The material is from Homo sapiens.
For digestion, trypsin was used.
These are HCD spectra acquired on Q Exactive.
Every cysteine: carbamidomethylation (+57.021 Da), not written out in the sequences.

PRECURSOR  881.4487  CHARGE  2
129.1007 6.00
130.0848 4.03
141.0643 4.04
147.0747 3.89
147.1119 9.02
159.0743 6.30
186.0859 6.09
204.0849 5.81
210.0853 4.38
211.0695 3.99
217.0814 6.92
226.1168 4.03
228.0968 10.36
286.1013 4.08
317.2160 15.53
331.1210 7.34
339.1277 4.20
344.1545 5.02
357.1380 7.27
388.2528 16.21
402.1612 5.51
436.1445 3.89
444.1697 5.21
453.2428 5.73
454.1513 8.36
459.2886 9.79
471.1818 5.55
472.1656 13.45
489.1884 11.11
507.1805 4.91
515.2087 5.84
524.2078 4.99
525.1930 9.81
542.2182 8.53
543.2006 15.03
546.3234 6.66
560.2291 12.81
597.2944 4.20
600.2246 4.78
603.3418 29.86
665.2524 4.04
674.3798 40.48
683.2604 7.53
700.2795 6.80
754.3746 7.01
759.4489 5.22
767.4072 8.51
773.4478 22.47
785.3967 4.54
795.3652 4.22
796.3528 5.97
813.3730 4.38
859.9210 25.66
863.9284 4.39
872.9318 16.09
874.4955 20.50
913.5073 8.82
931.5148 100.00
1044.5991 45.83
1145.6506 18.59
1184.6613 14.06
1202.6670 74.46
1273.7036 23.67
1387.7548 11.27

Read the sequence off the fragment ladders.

With a charge of 2+, the precursor at m/z 881.4487 amounts to 1760.883 Da as a neutral molecule.

y ions in order from the C-terminus, measured from water plus a proton (19.018):
y1 147.1119: +128.0941 = K
y3 317.2160: +170.1041 = tentatively A + V, or G + L/I, order unknown
y4 388.2528: +71.0368 = A
y5 459.2886: +71.0358 = A
y6 546.3234: +87.0348 = S
y7 603.3418: +57.0184 = G
y8 674.3798: +71.0380 = A
y9 773.4478: +99.0680 = V
y10 874.4955: +101.0477 = T
y11 931.5148: +57.0193 = G
y12 1044.5991: +113.0843 = L/I
y13 1145.6506: +101.0515 = T
y14 1202.6670: +57.0164 = G
y15 1273.7036: +71.0366 = A
y16 1387.7548: +114.0512 = N
How far from the last y ion to MH+? 374.14 = a gap, left open

b series, reading in from the N-terminus, initial value a proton (1.007):
b2 159.0743: +158.0670 = tentatively A + S, or G + T, order unknown
b? 489.1884: +330.1141 = a gap, left open
b? 560.2291: +71.0407 = A

Given the precursor mass, the b ion at 159.0743 and the y ion at 1387.7548 break bonds that are 216.07 apart: tentatively D + T, or E + S, order unknown

Result: <gap 158.0670><gap 216.07>NAGTLGTVAGSAA<gap 170.1041>K, incomplete where a mass is shown. L = Leu or Ile.

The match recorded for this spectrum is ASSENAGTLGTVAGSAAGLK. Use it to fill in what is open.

AS accounts for the 158.0670 gap (calc. 158.069).
SE accounts for the 216.07 gap (calc. 216.075).
GL accounts for the 170.1041 gap (calc. 170.106).
Total: 1760.890 Da calculated, 1760.883 Da from the precursor.

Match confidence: confident, 99%
Peak assignments: 129.10 y(1)-H2O | 130.08 y(1)-NH3 | 141.06 b(2)-H2O | 147.11 y(1) | 159.07 b(2) | 186.09 int NA | 217.08 int SE | 228.10 b(3)-H2O | 317.22 y(3) | 331.12 int SEN | 344.15 int NAGT | 357.14 b(4)-H2O | 388.25 y(4) | 402.16 int SENA | 459.29 y(5) | 471.18 b(5)-H2O | 472.17 b(5)-NH3 | 489.19 b(5) | 542.22 b(6)-H2O | 543.20 b(6)-NH3 | 546.32 y(6) | 560.23 b(6) | 600.22 b(7)-NH3 | 603.34 y(7) | 674.38 y(8) | 700.28 b(8)-H2O | 773.45 y(9) | 813.37 b(9)-H2O | 872.93 precursor-NH3^2 | 874.50 y(10) | 913.51 y(11)-H2O | 931.51 y(11) | 1044.60 y(12) | 1145.65 y(13) | 1184.66 y(14)-H2O | 1202.67 y(14) | 1273.70 y(15) | 1387.75 y(16)